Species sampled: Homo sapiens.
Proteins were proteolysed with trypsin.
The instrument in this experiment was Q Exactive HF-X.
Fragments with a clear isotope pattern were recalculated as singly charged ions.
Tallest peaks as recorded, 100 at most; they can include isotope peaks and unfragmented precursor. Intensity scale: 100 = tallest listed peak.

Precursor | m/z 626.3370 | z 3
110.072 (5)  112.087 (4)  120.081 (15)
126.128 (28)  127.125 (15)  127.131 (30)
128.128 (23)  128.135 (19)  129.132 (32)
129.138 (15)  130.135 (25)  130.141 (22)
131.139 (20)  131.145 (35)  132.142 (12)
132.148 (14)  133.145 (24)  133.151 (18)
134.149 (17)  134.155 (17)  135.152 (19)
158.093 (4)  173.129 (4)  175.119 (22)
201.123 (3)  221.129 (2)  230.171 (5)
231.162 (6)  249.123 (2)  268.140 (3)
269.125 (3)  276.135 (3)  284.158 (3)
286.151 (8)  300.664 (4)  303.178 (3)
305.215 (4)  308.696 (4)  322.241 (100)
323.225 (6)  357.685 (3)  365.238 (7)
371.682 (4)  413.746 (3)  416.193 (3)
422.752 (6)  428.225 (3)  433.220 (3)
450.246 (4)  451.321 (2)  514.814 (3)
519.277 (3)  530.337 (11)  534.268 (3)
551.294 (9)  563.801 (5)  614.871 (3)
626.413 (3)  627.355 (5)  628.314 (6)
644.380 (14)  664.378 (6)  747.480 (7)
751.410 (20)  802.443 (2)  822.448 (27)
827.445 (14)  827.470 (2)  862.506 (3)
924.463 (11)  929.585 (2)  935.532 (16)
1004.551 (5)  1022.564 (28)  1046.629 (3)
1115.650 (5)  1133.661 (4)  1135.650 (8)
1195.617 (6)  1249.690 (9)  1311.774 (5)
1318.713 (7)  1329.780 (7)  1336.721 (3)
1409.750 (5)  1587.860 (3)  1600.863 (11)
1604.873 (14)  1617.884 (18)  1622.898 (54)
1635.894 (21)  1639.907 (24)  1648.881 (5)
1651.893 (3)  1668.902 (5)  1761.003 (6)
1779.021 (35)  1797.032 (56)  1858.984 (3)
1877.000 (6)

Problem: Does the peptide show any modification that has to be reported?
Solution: Yes. Mods: a TMTpro tag on the N-terminus and phosphorylation on S2.

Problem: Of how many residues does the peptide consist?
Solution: A total of 13 residues.

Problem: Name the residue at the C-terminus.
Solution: Arginine (R).

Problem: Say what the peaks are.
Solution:
y1 +R 175.119
y2 +Q 303.178
y3 +F 450.246
y4 +T 551.294
y5 +L 664.378
y6 +S 751.410
y7 +A 822.448
y8 +L 935.532
y9 +S 1022.564
y10 +L 1135.650
y11 +N 1249.690
b1++ +(tmtpro)-R 231.162
b2 +S(ph) 628.314
b3++ +N 371.682
b4++ +L 428.225
b7++ +SLA 563.801
y1-NH3 158.093
y2-NH3 286.151
y3-NH3 433.220
y4-NH3 534.268
y9-H2O 1004.551
y12-H3PO4 1318.713
b2-H3PO4 530.337
b3-H3PO4 644.380
b5-H2O 924.463
b5-H3PO4++ 422.752
b6-H2O++ 519.277
b7-H3PO4++ 514.814
b8-H3PO4 1115.650
b8-H2O 1195.617
b9-H3PO4++ 614.871
b10-H3PO4 1329.780
b10-H2O 1409.750
p 1877.000
imm(R-NH3) 112.087
imm(F) 120.081
whole tag 305.215
tag reporter 126.128
tag reporter 127.125
tag reporter 127.131
tag reporter 128.128
tag reporter 128.135
tag reporter 129.132
tag reporter 129.138
tag reporter 130.135
tag reporter 130.141
tag reporter 131.139
tag reporter 131.145
tag reporter 132.142
tag reporter 132.148
tag reporter 133.145
tag reporter 133.151
tag reporter 134.149
tag reporter 134.155
tag reporter 135.152

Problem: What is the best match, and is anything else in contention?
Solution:
1. (tmtpro)-RS(ph)NLSLASLTFQR (very strong)

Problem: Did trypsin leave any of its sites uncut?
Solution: 1, C-terminal to R1.

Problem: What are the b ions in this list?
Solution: b1, b2, b3, b4 and b7.